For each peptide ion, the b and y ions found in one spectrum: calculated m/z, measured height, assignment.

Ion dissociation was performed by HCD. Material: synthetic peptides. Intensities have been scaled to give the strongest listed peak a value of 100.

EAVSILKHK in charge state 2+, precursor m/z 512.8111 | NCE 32
147.113  58 <y1>,
201.087  84 <b2>,
284.172  63 <y2>,
300.155  14 <b3>,
319.721  6 <y5++>,
363.237  26 <y6++>,
387.187  6 <b4>,
412.267  27 <y3>,
412.771  32 <y7++>,
439.758  4 <b8++>,
448.290  15 <y8++>,
500.271  3 <b5>,
525.351  46 <y4>,
638.435  22 <y5>,
725.467  100 <y6>,
824.535  32 <y7>,
878.509  10 <b8>

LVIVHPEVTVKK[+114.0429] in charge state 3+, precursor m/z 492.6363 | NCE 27
213.160  17 <b2>,
261.156  6 <y1>,
326.244  1 <b3>,
389.251  4 <y2>,
457.769  7 <y7++>,
488.319  1 <y3>,
526.298  25 <y8++>,
575.833  8 <y9++>,
589.367  2 <y4>,
632.375  100 <y10++>,
681.909  34 <y11++>,
688.435  3 <y5>,
817.478  2 <y6>,
914.531  31 <y7>,
1051.589  2 <y8>

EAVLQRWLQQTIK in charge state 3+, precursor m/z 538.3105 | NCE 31
147.113  9 <y1>,
201.087  10 <b2>,
260.197  4 <y2>,
300.155  2 <b3>,
361.245  4 <y3>,
489.303  5 <y4>,
536.817  30 <y8++>,
600.846  84 <y9++>,
617.362  14 <y5>,
657.388  100 <y10++>,
706.922  37 <y11++>,
730.446  5 <y6>,
742.441  8 <y12++>,
916.525  3 <y7>